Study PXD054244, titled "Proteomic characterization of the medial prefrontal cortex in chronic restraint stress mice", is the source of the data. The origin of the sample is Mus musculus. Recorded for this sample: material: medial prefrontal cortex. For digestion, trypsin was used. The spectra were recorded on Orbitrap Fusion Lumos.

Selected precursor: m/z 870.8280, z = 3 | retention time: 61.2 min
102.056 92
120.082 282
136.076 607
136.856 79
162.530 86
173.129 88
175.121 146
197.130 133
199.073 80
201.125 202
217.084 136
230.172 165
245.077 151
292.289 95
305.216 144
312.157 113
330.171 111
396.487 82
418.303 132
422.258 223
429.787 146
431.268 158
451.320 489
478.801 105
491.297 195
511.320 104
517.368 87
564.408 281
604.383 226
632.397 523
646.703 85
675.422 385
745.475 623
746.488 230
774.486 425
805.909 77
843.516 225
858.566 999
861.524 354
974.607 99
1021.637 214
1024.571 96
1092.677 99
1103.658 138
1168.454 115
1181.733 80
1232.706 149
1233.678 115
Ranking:
1) (tmtpro)-WIAVSLEELESIDQEIK(tmtpro)	secure, 99%
Modifications: a TMTpro tag on the N-terminus and a TMTpro tag on K17; Monoisotopic mass: 2609.4449 Da; Error: +6.6 ppm; Share of listed intensity explained: 34%; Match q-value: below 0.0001; Source protein: Immunoglobulin-binding protein 1 (Igbp1, Q61249); Protein positions: 201-217; Protein's organism: Mus musculus; Neutral mass: 2609.462 Da; Order not shown by the fragments: L9-E15
Fragment annotation:
102.056 92 immonium E
120.082 282 n/a
136.076 607 n/a
136.856 79 n/a
162.530 86 n/a
173.129 88 n/a
175.121 146 n/a
197.130 133 n/a
199.073 80 n/a
201.125 202 n/a
217.084 136 n/a
230.172 165 n/a
245.077 151 n/a
292.289 95 n/a
305.216 144 intact tag
312.157 113 int(SLE-H2O)
330.171 111 int(SLE)
396.487 82 n/a
418.303 132 n/a
422.258 223 n/a
429.787 146 n/a
431.268 158 n/a
451.320 489 y1
478.801 105 n/a
491.297 195 b1
511.320 104 n/a
517.368 87 n/a
564.408 281 y2
604.383 226 b2
632.397 523 n/a
646.703 85 n/a
675.422 385 b3
745.475 623 n/a
746.488 230 n/a
774.486 425 b4
805.909 77 n/a
843.516 225 b5-H2O
858.566 999 n/a
861.524 354 b5
974.607 99 b6
1021.637 214 n/a
1024.571 96 n/a
1092.677 99 n/a
1103.658 138 b7
1168.454 115 n/a
1181.733 80 n/a
1232.706 149 b8
1233.678 115 n/a